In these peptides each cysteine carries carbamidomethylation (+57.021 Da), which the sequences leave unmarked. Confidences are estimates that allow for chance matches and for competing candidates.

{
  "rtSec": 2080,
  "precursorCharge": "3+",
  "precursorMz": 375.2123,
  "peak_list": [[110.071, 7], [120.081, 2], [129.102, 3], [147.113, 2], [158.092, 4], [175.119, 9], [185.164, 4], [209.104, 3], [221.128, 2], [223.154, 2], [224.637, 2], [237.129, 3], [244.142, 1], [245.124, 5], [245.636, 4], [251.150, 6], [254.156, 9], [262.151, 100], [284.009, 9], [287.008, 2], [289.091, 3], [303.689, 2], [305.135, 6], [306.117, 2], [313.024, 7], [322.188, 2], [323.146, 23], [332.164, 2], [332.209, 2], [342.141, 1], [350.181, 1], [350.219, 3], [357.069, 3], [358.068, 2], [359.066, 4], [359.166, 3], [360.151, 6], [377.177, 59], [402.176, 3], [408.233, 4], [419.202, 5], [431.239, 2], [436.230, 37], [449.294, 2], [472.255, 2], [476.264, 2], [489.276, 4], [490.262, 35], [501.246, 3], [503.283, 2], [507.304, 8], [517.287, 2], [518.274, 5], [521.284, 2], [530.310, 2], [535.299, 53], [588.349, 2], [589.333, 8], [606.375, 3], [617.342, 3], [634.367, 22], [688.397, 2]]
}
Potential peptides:
#1 NAHLVVIN(deam)SR: 99%
Calculated monoisotopic mass: 1122.6146 Da
Error: +0.5 ppm
Explained intensity: 83%
Source protein: C-type lectin domain family 10 member A (CLEC10A, Q8IUN9)
Protein positions: 213-222
Measured neutral mass: 1122.615 Da
Residues the ladder does not order: N1-H3
What each peak is:
262.15	y2
377.18	y3
535.30	b5
436.23	b4
490.26	y4
323.15	b3
634.37	b6
175.12	y1
507.30	a5
589.33	y5
110.07	imm H
305.14	b3-H2O
360.15	y3-NH3
251.15	internal HL
245.12	y2-NH3
518.27	b5-NH3
419.20	b4-NH3
408.23	a4
158.09	a2
245.64	y4^2
617.34	b6-NH3
606.38	a6
209.10	internal AH
350.22	internal HLV
359.17	y3-H2O
472.26	y4-H2O
322.19	internal AHL
223.15	internal HL-CO
688.40	y6
306.12	b3-NH3
517.29	b5-H2O
244.14	y2-H2O

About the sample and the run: The sample material stems from Homo sapiens. Digestion was done with trypsin. Fragmentation: HCD.